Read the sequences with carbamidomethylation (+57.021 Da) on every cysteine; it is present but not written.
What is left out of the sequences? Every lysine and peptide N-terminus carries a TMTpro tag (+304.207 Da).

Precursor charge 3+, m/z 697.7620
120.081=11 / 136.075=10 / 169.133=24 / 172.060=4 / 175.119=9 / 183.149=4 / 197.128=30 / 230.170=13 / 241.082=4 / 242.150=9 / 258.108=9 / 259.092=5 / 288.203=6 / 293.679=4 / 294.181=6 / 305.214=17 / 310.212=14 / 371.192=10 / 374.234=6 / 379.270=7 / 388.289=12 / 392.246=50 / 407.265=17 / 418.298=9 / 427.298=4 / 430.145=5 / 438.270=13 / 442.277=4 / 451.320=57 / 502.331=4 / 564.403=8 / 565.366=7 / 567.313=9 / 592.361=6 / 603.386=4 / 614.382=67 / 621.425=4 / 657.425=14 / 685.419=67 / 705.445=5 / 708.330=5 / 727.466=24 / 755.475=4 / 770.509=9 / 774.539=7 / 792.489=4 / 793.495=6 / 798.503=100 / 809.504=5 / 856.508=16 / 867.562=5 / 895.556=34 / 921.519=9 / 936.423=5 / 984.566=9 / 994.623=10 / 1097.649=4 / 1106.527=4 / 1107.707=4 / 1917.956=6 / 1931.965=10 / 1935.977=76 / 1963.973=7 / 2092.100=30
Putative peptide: SPPVIPVLQEIYK
Est. probability: 99%
Formula: C87[13C]14H165N17[15N]4O25
Theoretical neutral mass: 2090.2637 Da
Protein match: Terminal uridylyltransferase 7 (Tut7, Q5BLK4)
Location: 1181-1193
Stretches of unproven order: P2-V4
Annotation:
120.081=11 [unknown] / 136.075=10 [imm. Y] / 169.133=24 [int PV-CO] / 172.060=4 [unknown] / 175.119=9 [unknown] / 183.149=4 [unknown] / 197.128=30 [int PV] / 230.170=13 [unknown] / 241.082=4 [unknown] / 242.150=9 [int LQ] / 258.108=9 [int QE] / 259.092=5 [unknown] / 288.203=6 [unknown] / 293.679=4 [unknown] / 294.181=6 [int PPV] / 305.214=17 [tag ion] / 310.212=14 [int PVI] / 371.192=10 [int LQE] / 374.234=6 [unknown] / 379.270=7 [unknown] / 388.289=12 [unknown] / 392.246=50 [b1] / 407.265=17 [int PPVI] / 418.298=9 [unknown] / 427.298=4 [unknown] / 430.145=5 [unknown] / 438.270=13 [int PVLQ] / 442.277=4 [unknown] / 451.320=57 [y1] / 502.331=4 [unknown] / 564.403=8 [unknown] / 565.366=7 [unknown] / 567.313=9 [int PVLQE] / 592.361=6 [unknown] / 603.386=4 [int PPVIPV] / 614.382=67 [y2] / 621.425=4 [unknown] / 657.425=14 [a4] / 685.419=67 [b4] / 705.445=5 [unknown] / 708.330=5 [unknown] / 727.466=24 [y3] / 755.475=4 [unknown] / 770.509=9 [a5] / 774.539=7 [unknown] / 792.489=4 [unknown] / 793.495=6 [unknown] / 798.503=100 [b5] / 809.504=5 [unknown] / 856.508=16 [y4] / 867.562=5 [a6] / 895.556=34 [b6] / 921.519=9 [unknown] / 936.423=5 [unknown] / 984.566=9 [y5] / 994.623=10 [b7] / 1097.649=4 [y6] / 1106.527=4 [unknown] / 1107.707=4 [b8] / 1917.956=6 [unknown] / 1931.965=10 [unknown] / 1935.977=76 [unknown] / 1963.973=7 [unknown] / 2092.100=30 [unknown]

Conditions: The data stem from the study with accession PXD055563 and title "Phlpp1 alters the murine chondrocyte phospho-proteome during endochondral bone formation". Origin (species): Mus musculus. Proteins were digested with trypsin. The measurements were made on Orbitrap Fusion Lumos.